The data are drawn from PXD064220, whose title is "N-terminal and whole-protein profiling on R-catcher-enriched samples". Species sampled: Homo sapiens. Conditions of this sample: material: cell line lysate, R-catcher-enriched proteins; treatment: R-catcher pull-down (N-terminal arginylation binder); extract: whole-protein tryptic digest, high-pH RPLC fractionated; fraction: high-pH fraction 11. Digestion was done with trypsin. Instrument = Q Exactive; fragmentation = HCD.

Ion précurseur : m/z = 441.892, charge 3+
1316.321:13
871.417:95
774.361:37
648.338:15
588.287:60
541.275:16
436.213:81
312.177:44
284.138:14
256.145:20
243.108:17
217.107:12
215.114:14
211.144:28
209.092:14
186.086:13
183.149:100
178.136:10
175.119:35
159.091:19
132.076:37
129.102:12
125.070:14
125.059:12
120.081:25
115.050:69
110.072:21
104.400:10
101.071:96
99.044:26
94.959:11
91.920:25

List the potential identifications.
GGQPLPWFEHR
ID confidence: 99%

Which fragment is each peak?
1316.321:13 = ?
871.417:95 = y6
774.361:37 = y5
648.338:15 = ?
588.287:60 = y4
541.275:16 = y8²⁺
436.213:81 = y6²⁺
312.177:44 = y2
284.138:14 = int(PW)
256.145:20 = int(PW-CO)
243.108:17 = b3
217.107:12 = ?
215.114:14 = a3
211.144:28 = int(PL)
209.092:14 = ?
186.086:13 = int(GQ)
183.149:100 = int(PL-CO)
178.136:10 = ?
175.119:35 = y1
159.091:19 = immonium W
132.076:37 = ?
129.102:12 = ?
125.070:14 = ?
125.059:12 = ?
120.081:25 = immonium F
115.050:69 = b2
110.072:21 = immonium H
104.400:10 = ?
101.071:96 = immonium Q
99.044:26 = ?
94.959:11 = ?
91.920:25 = ?

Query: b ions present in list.
b2 and b3.

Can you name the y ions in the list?
y1, y2, y4, y5, y6 and y8.

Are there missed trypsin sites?
None were missed.